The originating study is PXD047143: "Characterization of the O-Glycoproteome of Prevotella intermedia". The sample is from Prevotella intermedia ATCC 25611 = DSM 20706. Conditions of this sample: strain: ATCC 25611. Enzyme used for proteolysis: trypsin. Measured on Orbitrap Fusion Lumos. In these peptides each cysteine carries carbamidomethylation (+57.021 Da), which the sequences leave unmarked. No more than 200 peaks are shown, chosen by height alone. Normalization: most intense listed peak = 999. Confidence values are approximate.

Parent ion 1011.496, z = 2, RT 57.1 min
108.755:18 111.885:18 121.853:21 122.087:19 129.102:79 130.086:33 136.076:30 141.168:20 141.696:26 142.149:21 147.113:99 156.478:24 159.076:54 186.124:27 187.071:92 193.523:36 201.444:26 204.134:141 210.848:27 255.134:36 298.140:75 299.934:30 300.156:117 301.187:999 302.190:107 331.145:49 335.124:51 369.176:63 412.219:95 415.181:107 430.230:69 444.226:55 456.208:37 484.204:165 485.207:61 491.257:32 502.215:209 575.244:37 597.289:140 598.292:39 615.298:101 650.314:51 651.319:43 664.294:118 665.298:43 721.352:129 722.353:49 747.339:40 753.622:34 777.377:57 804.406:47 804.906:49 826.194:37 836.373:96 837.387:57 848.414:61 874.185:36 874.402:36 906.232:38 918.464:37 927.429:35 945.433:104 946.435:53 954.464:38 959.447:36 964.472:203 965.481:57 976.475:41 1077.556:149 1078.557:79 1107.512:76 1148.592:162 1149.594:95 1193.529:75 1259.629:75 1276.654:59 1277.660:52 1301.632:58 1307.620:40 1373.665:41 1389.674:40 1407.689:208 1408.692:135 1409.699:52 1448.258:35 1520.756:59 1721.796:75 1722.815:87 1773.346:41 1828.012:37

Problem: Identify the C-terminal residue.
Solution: K (lysine).

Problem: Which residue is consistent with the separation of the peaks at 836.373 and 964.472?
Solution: That is a gap of 128.099, so it matches lysine (K) (residue mass 128.095).

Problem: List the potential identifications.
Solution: DALDSIMQAIKDAGYEPGK
Match confidence: 0.99

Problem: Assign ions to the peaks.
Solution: 301.187: y3, 502.215: b5, 1407.689: y13, 964.472: y9, 484.204: b5-H2O, 1148.592: y11, 1077.556: y10, 204.134: y2, 597.289: b6-H2O, 1408.692: y13 iso1, 721.352: y7, 300.156: b3, 415.181: b4, 302.190: y3 iso1, 945.433: b9, 615.298: b6, 147.113: y1, 836.373: y8, 1149.594: y11 iso1, 412.219: y4-H2O, 187.071: b2, 1078.557: y10 iso1, 129.102: y1-H2O, 1721.796: b16, 1259.629: y12-NH3, 430.230: y4, 485.207: b5-H2O iso1, 1276.654: y12, 1301.632: b12, 965.481: y9 iso1, 444.226: int. IMQA, 159.076: a2, 946.435: b9 iso1, 1409.699: y13 iso2, 1277.660: y12 iso1, 650.314: y6, 804.906: y15^2 iso1, 331.145: int. MQA, 722.353: y7 iso1, 804.406: y15^2, 651.319: y6 iso1, 1389.674: y13-H2O, 598.292: b6-H2O iso1, 918.464: y17^2, 874.402: b8, 927.429: b9-H2O, 130.086: y1-NH3, 136.076: imm(Y), 186.124: y2-H2O

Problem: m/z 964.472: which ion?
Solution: Peak at m/z 964.472, assigned y9: the last 9 residues (KDAGYEPGK), charge 1+.

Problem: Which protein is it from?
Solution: Enolase (eno, A0A2A6EF08), residues 216 to 234.